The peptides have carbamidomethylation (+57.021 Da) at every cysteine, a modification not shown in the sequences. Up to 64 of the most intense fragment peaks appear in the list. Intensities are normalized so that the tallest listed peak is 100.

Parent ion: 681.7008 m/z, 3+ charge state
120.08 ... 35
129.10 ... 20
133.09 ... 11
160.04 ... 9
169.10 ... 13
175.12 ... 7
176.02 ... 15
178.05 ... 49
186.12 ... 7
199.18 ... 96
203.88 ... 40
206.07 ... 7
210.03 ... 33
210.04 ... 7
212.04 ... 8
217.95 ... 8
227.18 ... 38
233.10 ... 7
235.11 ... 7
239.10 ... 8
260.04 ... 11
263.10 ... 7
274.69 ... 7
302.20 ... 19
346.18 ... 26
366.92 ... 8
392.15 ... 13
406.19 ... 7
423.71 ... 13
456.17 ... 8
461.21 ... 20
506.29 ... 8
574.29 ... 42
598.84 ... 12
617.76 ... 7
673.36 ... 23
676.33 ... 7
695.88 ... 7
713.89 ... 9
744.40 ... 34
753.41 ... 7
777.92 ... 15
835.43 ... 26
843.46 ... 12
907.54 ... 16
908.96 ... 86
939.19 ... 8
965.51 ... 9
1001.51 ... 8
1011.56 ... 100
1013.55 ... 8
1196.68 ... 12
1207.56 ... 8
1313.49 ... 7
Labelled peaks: 175.12 is y1; 346.18 is y3; 461.21 is y4; 574.29 is y5; 673.36 is y6; 744.40 is y7; 843.46 is y8; 1011.56 is y10; 506.29 is y10 2+; 1196.68 is y12; 598.84 is y12 2+; 777.92 is y15 2+; 835.43 is y16 2+; 908.96 is y17 2+; 965.51 is y18 2+; 227.18 is b2; 199.18 is a2; 169.10 is int PA; 186.12 is int GK; 235.11 is int FD-CO; 263.10 is int FD; 392.15 is int FDE; 120.08 is Imm-F
Ranking:
#1 LLFDETQGKPAVAVIDNGR 0.99
Molecular formula: C90H147N25O29 | Theoretical neutral mass: 2042.0797 Da | Precursor error: +0.4 ppm | Backbone bonds with an ion: 13 of 18 | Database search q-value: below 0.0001 | Protein match: Structural maintenance of chromosomes flexible hinge domain-containing protein 1 (SMCHD1, A6NHR9) | Measured neutral mass: 2042.081 Da

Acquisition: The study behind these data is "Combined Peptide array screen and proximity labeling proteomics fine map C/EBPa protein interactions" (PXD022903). Sample origin: Homo sapiens. The sample: strain: NB4; material: cells; extract: neutravidin pulldown of biotinylated proteins; method: BioID, label-free DDA, Q Exactive HF-X. For digestion, trypsin was used. Spectra were acquired by HCD fragmentation.